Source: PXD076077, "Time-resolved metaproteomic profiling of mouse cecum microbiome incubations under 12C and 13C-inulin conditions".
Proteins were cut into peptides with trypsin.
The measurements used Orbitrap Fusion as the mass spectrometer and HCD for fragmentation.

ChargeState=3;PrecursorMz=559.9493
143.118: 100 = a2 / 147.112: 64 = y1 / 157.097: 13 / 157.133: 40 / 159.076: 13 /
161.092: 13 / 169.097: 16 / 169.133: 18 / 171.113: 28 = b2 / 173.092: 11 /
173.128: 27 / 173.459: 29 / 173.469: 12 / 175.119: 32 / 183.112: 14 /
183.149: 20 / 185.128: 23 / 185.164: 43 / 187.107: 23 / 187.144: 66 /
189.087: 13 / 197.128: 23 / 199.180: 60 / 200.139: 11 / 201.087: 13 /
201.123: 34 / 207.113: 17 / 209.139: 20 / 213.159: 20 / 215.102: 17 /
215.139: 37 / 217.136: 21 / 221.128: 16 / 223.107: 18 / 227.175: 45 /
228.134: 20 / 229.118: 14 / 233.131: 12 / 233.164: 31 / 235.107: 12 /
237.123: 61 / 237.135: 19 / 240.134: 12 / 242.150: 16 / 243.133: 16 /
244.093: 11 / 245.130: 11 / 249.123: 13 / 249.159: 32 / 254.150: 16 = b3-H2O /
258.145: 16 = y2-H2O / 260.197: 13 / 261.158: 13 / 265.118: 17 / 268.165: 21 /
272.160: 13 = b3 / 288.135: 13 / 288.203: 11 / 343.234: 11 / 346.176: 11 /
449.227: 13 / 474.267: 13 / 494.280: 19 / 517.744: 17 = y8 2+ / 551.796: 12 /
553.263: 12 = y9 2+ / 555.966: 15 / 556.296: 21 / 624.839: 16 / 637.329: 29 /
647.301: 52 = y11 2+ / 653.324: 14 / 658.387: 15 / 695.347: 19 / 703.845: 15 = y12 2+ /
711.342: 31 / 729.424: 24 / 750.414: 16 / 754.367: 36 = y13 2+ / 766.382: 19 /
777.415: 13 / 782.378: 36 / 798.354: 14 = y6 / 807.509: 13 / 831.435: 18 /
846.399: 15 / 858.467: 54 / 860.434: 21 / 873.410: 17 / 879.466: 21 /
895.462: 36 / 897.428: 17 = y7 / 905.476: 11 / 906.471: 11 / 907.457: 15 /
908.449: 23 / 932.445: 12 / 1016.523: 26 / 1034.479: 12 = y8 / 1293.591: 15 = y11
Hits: {"GITISTAHVEYETEK": "near certain, 99%"}
PTMs: none
Elemental formula: C73H116N18O27
Precursor mass error: +0.2 ppm
Order taken from the database: G1-I2, S5-T6, E10-E14